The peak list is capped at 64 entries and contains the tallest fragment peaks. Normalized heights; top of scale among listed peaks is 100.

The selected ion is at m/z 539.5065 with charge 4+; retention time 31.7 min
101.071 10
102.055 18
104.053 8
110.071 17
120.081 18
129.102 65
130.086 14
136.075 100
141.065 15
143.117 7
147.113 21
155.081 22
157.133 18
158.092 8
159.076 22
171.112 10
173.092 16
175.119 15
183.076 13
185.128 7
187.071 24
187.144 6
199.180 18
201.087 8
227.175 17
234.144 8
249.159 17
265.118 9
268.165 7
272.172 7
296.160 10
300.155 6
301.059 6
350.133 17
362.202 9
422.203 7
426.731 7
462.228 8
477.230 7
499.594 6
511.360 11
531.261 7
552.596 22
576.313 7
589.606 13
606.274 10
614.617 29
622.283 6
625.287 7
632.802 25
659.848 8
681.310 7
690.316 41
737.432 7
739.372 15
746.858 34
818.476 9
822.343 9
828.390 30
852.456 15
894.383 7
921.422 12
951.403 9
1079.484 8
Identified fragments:
147.113 y1 +K
234.144 y2 +S
362.202 y3 +Q
477.230 y4 +D
606.274 y5 +E
822.343 y7 +SE
1079.484 y9 +KE
632.802 y11^2+ +GK
422.203 y11^3+
690.316 y12^2+ +D
746.858 y13^2+ +L
828.390 y14^2+ +Y
552.596 y14^3+
921.422 y16^2+ +GE
614.617 y16^3+
201.087 b2 +EA
129.102 y1-H2O
130.086 y1-NH3
681.310 y12-H2O^2+
183.076 b2-H2O
296.160 b3-H2O
102.055 a1
173.092 a2
143.117 int(LG-CO)
157.133 int(AL-CO)
159.076 int(GE-CO)
171.112 int(LG)
185.128 int(AL)
187.071 int(GE)
300.155 int(LGE)
350.133 int(GEY)
101.071 immonium Q
136.075 immonium Y
Call: EALGEYLDGKKESEEDQSK (confidence 0.99)
Modifications: none | Elemental formula: C90H143N23O38 | Calculated monoisotopic mass: 2153.9964 Da | Share of listed intensity explained: 66% | Observed mass: 2153.997 Da

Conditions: Organism: Homo sapiens. Enzyme: trypsin. MS/MS fragmentation: HCD.